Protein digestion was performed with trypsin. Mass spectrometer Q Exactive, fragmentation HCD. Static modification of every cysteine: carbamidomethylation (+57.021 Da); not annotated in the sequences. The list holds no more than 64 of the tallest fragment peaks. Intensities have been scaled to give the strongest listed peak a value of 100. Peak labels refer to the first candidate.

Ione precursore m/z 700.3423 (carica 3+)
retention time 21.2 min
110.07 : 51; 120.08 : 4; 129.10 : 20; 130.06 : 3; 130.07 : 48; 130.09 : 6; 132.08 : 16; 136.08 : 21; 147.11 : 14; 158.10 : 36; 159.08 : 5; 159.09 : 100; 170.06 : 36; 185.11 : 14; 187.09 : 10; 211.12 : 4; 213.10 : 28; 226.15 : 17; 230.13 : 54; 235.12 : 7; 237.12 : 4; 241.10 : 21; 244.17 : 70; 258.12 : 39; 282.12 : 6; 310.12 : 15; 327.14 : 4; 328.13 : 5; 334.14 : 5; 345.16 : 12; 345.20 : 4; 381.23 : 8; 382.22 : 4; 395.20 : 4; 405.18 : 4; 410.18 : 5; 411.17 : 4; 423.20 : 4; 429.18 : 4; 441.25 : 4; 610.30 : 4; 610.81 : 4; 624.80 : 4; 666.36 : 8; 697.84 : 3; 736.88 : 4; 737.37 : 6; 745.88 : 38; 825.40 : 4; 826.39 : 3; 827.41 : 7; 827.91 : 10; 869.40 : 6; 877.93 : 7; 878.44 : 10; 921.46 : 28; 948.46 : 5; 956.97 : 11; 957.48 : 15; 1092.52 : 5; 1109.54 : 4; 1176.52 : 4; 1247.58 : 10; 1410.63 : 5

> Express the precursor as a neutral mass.
Evaluating 3 × (m/z − 1.00728) gives 2098.005 Da.

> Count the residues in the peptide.
18 residues.

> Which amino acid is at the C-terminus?
The residue is lysine (K).

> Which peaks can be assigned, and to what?
- 159.09: Imm-W
- 244.17: y2
- 230.13: a2
- 110.07: Imm-H
- 258.12: b2
- 745.88: y13²⁺
- 921.46: y16²⁺
- 136.08: Imm-Y
- 129.10: y1-H2O
- 226.15: y2-H2O
- 957.48: y17²⁺+i
- 147.11: y1
- 345.16: b3
- 956.97: y17²⁺
- 878.44: y15²⁺+i
- 666.36: y6
- 381.23: y3
- 235.12: int HP
- 877.93: y15²⁺
- 827.41: y14²⁺
- 130.09: y1-NH3
- 737.37: y13-NH3²⁺
- 948.46: y17-NH3²⁺
- 1092.52: y10-NH3
- 159.08: int AS
- 1109.54: y10
- 423.20: int PSTH
- 736.88: y13-H2O²⁺
- 327.14: b3-H2O
- 382.22: int PQR

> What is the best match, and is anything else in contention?
WASTYPQRPNMTPSTHPK
Conf.: 99%